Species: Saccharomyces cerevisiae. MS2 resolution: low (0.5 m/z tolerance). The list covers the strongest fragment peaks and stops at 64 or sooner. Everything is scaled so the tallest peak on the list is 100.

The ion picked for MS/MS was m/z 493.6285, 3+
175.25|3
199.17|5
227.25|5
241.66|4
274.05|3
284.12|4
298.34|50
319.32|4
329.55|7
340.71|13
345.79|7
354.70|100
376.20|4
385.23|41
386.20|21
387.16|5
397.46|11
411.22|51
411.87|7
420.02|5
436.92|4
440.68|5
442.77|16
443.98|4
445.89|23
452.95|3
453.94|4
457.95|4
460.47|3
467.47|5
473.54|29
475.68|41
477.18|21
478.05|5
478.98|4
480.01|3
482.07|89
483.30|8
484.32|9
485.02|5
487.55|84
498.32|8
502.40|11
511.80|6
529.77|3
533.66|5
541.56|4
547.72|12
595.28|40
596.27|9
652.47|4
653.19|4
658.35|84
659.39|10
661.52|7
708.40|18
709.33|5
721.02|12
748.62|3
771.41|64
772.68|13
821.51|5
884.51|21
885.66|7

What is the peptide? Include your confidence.
- [+229.1629]-DHILLC[+57.0215]IPLR | 99%

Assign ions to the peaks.
354.70: b(4)++ | 487.55: precursor-H2O+++ | 658.35: y(5) | 771.41: y(6) | 411.22: b(5)++ | 298.34: b(3)++ | 385.23: y(3) | 595.28: b(3) | 884.51: y(7) | 708.40: b(4) | 442.77: y(7)++ | 547.72: b(7)++ | 659.39: y(5) isotope | 498.32: y(4) | 885.66: y(7) isotope | 821.51: b(5) | 709.33: b(4) isotope

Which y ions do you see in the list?
y3, y4, y5, y6 and y7.

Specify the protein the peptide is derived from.
Mannan polymerase I complex VAN1 subunit (VAN1, P23642), residues 191 to 200.

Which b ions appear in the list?
b3, b4, b5 and b7.

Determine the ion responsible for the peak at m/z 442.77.
m/z 442.77 is identified as y(7)++, representing the last 7 residues (LLCIPLR), charge 2+.